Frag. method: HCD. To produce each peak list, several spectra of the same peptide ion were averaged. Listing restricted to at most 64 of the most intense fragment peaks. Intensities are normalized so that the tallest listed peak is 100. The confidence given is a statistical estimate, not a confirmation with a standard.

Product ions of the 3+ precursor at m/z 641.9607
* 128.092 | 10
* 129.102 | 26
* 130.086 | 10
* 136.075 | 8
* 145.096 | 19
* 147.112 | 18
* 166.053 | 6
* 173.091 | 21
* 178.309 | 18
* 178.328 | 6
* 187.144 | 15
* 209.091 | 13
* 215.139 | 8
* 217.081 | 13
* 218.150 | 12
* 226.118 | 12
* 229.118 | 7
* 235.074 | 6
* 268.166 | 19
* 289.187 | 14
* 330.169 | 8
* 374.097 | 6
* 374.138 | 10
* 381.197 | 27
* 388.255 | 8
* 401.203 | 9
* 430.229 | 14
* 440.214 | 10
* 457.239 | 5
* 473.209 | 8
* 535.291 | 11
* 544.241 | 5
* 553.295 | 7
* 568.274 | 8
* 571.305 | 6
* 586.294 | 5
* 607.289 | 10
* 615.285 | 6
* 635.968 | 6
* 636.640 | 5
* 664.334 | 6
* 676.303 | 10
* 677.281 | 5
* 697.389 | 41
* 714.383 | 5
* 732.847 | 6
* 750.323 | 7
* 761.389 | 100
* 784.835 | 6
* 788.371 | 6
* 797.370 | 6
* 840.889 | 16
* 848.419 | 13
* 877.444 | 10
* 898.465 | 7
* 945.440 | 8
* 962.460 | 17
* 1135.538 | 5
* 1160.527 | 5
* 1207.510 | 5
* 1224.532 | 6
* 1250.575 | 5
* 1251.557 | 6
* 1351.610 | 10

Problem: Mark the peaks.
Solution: y1-H2O at 129.102, y1-NH3 at 130.086, y3 2+ at 145.096, y1 at 147.112, b2 at 173.091, int. TI-CO at 187.144, int. TI at 215.139, y2 at 218.150, int. ID at 229.118, b3-H2O at 268.166, y3 at 289.187, int. TID at 330.169, int. PEM[Oxidation] at 374.138, y7 2+ at 381.197, y4 at 388.255, b4 at 401.203, b5-H2O at 440.214, int. PEM[Oxidation]V at 473.209, y5 at 535.291, int. PEM[Oxidation]VA at 544.241, b6-H2O at 553.295, b6 at 571.305, int. PEM[Oxidation]VAA at 615.285, y6 at 664.334, y12 2+ at 677.281, y7-CH4SO at 697.389, y7 at 761.389, b8-H2O at 797.370, y8 at 848.419, y9-CH4SO at 898.465, y9-NH3 at 945.440, y9 at 962.460, y11-CH4SO at 1160.527, y11-NH3 at 1207.510, y11 at 1224.532

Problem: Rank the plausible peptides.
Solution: ATIDGLEN[Deamidated]M[Oxidation]NSPEM[Oxidation]VAAK
Reliability: 0.95

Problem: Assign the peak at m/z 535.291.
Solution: The peak at m/z 535.291 is the ion y5, which here means the last 5 residues (MVAAK), charge 1+.

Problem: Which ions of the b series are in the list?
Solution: b2, b4 and b6.